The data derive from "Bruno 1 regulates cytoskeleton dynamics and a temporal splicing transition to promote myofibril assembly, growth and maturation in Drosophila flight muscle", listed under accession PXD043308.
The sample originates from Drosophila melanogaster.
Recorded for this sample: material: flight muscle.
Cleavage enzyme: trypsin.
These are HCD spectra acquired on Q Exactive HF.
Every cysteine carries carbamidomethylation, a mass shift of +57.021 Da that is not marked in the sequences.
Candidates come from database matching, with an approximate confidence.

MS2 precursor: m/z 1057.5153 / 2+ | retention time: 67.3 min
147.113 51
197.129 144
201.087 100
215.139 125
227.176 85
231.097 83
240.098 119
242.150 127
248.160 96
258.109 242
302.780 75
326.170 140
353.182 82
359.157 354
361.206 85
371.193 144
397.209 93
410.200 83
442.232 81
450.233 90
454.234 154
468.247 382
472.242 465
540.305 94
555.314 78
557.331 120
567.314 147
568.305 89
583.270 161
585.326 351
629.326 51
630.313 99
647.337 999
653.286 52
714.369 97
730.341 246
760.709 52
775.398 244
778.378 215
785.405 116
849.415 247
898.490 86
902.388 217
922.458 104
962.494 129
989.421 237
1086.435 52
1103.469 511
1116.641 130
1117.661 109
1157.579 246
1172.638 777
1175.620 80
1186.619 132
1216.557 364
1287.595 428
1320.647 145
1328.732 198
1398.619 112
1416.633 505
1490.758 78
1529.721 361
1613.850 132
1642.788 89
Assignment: ITEQLIEAINSGDFDGYTK
Confidence: 99%
Formula: C93H144N22O34
Calculated monoisotopic mass: 2113.0215 Da
Mass error: -2.6 ppm
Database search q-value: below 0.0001
Protein match: Calcium/calmodulin-dependent protein kinase type II alpha chain (CaMKII, Q00168)
Protein positions: 396-414
Measured neutral mass: 2113.016 Da
Matched peaks: 147.113 = y1+; 197.129 = b2-H2O+; 201.087 = internal EA; 215.139 = b2+; 227.176 = internal LI; 231.097 = internal TE; 240.098 = internal EQ-H2O; 242.150 = internal QL; 248.160 = y2+; 258.109 = internal EQ; 326.170 = b3-H2O+; 353.182 = internal EQL-H2O; 359.157 = internal TEQ; 371.193 = internal EQL; 450.233 = y4-H2O+; 454.234 = b4-H2O+; 468.247 = y4+; 472.242 = b4+; 557.331 = a5+; 567.314 = b5-H2O+; 568.305 = b5-NH3+; 583.270 = y5+; 585.326 = b5+; 730.341 = y6+; 898.490 = b8+; 902.388 = y8+; 989.421 = y9+; 1086.435 = y10-NH3+; 1103.469 = y10+; 1216.557 = y11+; 1287.595 = y12+; 1398.619 = y13-H2O+; 1416.633 = y13+; 1529.721 = y14+; 1642.788 = y15+